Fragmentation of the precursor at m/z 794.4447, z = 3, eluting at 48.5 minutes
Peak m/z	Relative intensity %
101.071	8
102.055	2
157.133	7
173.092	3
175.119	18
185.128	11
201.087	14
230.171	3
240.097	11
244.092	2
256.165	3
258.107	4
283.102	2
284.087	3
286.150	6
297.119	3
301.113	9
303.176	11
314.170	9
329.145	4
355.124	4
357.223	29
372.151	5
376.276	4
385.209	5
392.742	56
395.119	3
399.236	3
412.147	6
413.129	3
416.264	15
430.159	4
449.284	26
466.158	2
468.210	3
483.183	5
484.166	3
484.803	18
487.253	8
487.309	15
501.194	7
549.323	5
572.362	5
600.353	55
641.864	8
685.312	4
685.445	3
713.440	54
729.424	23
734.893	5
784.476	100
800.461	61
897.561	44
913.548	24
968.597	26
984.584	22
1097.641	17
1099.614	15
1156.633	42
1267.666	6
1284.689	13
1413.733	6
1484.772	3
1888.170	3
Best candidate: (+229.16)-GEAIIALAEQGDAIAELALQR
Estimated confidence: 90%
Modified residues: a TMT 6/10/11-plex tag on the N-terminus | Elemental formula: C101[13C]4H178N27[15N]O34 | Backbone bonds with an ion: 15 of 20 | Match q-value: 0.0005
Fragment ions:
| m/z | ion |
|---|---|
| 784.476 | b6 |
| 800.461 | y7 |
| 600.353 | b4 |
| 713.440 | b5 |
| 897.561 | b7 |
| 1156.633 | y11 |
| 968.597 | b8 |
| 913.548 | y8 |
| 729.424 | y6 |
| 984.584 | y9 |
| 175.119 | y1 |
| 1097.641 | b9 |
| 1099.614 | y10 |
| 416.264 | y3 |
| 201.087 | internal-EA |
| 1284.689 | y12 |
| 303.176 | y2 |
| 240.097 | internal-EQ-H2O |
| 185.128 | internal-AI |
| 301.113 | internal-QGD |
| 314.170 | internal-EAI |
| 101.071 | Q immonium |
| 157.133 | internal-AI-CO |
| 1413.733 | y13 |
| 286.150 | y2-NH3 |
| 1267.666 | y12-NH3 |
| 385.209 | internal-ALAE |
| 372.151 | internal-QGDA |
| 572.362 | a4 |
| 430.159 | internal-EQGD |
| 258.107 | internal-EQ |
| 329.145 | internal-AEQ |
| 1484.772 | y14 |
| 173.092 | internal-EA-CO |
| 230.171 | intact tag |
| 256.165 | internal-ALA |
| 685.445 | a5 |
| 399.236 | y3-NH3 |
| 244.092 | internal-GDA |
| 102.055 | E immonium |

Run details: Protein cleavage by trypsin. The method of fragmentation was HCD.